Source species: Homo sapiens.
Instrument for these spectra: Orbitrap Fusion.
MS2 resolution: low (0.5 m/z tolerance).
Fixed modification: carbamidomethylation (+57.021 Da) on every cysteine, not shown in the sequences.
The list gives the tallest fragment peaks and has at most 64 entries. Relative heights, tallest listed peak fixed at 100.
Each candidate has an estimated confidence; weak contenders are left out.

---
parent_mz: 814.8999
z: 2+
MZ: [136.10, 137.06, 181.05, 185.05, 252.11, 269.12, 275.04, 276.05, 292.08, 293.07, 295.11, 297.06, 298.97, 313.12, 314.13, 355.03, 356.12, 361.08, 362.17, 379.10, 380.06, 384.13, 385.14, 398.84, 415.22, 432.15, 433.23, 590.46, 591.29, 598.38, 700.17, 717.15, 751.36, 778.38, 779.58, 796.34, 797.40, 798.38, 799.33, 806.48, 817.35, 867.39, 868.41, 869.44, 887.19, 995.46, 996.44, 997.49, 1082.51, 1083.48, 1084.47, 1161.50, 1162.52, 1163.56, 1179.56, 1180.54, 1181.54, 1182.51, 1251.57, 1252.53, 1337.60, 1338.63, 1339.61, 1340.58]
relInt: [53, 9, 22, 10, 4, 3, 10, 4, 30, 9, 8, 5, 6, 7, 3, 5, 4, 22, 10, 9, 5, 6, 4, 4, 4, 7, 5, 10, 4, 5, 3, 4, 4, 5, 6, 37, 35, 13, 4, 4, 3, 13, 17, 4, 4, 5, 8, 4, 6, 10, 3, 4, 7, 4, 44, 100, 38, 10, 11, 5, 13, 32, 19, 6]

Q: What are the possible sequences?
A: YQSAPSQAPGNTIER[Label:13C(6)15N(4)], 99%

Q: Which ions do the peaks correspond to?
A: {"y1": 185.05, "b2-NH3": 275.04, "b2": 292.08, "y2-NH3": 297.06, "y2": 314.13, "b3-H2O": 361.08, "b3": 379.10, "y7(2+)": 398.84, "b4-H2O": 432.15, "y11(2+)": 590.46, "y7-H2O": 778.38, "y7": 796.34, "y8": 867.39, "y9": 995.46, "y10": 1082.51, "b11-H2O": 1083.48, "y11-H2O": 1161.50, "y11-NH3": 1162.52, "y11-NH3+i": 1163.56, "y11": 1179.56, "y13": 1337.60}

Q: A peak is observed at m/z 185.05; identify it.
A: The signal at m/z 185.05 is annotated y1: the last residue (R), charge 1+.

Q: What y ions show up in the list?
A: y1, y2, y7, y8, y9, y10, y11 and y13.